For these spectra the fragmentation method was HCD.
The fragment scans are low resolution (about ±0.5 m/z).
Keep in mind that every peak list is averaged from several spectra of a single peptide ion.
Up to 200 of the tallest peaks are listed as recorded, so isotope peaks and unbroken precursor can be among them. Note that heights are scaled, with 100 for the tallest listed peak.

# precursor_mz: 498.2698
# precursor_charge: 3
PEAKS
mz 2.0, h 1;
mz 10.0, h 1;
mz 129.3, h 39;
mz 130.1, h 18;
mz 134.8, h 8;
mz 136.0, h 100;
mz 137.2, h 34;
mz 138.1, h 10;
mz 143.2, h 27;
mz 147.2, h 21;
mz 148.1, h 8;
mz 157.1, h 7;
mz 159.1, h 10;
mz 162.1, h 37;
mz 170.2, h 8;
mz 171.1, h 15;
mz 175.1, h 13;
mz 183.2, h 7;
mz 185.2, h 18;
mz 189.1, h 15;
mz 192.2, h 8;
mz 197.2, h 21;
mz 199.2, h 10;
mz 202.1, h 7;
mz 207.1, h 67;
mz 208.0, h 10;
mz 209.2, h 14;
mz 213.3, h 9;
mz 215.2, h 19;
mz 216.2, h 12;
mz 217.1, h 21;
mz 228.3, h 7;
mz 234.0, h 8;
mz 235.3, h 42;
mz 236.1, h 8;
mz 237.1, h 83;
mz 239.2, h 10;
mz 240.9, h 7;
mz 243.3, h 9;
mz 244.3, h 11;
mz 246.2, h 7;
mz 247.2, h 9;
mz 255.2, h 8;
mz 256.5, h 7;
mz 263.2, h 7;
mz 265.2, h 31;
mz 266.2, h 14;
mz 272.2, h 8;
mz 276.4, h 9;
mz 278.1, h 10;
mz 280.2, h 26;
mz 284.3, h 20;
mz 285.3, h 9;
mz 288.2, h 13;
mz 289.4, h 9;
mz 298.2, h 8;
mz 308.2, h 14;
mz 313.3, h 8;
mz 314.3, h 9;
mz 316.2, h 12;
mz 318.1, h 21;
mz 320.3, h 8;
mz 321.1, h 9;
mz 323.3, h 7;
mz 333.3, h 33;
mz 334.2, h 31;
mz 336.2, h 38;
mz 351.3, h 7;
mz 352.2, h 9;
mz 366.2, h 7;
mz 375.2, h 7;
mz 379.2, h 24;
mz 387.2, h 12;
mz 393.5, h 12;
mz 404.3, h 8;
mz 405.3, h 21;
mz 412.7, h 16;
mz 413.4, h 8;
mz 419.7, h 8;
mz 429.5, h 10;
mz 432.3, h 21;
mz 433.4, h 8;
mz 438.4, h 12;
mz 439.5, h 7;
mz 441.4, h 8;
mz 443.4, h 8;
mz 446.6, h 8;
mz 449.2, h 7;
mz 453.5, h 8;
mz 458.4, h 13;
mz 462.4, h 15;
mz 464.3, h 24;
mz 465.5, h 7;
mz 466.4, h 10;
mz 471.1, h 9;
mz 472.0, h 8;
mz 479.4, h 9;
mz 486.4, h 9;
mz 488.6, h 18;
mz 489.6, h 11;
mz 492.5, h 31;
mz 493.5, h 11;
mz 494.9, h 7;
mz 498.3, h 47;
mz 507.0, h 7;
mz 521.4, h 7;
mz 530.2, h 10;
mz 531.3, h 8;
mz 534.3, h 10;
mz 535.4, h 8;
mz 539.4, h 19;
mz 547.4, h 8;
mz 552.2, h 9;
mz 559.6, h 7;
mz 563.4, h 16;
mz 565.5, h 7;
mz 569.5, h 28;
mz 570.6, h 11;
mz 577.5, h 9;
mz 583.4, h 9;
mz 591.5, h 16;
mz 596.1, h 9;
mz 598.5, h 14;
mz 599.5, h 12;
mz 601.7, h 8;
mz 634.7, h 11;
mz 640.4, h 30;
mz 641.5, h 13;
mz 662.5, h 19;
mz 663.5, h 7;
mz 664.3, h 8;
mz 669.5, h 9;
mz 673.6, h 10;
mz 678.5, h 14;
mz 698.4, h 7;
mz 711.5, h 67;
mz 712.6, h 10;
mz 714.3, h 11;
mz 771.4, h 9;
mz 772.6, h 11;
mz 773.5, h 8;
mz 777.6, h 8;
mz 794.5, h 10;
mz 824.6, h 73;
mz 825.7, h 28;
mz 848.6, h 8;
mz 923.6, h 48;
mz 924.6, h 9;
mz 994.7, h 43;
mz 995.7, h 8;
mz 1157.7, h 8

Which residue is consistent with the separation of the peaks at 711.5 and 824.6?
gap=113.1; residue=leucine or isoleucine (L/I); residue mass=113.1

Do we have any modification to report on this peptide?
No modifications to list.

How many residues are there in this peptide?
13 residues in total.

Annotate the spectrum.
[(136.0, "immonium Y"), (824.6, "y7"), (711.5, "y6"), (207.1, "a2"), (923.6, "y8"), (994.7, "y9"), (235.3, "b2"), (129.3, "y1-18"), (336.2, "b3"), (333.3, "y2"), (492.5, "precursor-18^3"), (640.4, "y5"), (825.7, "y7 iso1"), (569.5, "y4"), (147.2, "y1"), (432.3, "y3"), (462.4, "y8^2"), (308.2, "a3"), (641.5, "y5 iso1"), (570.6, "y4 iso1"), (159.1, "immonium W"), (712.6, "y6 iso1"), (673.6, "y12^2"), (669.5, "b6"), (433.4, "y3 iso1"), (1157.7, "y10"), (995.7, "y9 iso1")]

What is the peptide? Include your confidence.
  FSTYAVLAAHVWK - 0.99

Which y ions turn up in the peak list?
y1, y2, y3, y4, y5, y6, y7, y8, y9, y10 and y12.

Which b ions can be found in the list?
b2, b3 and b6.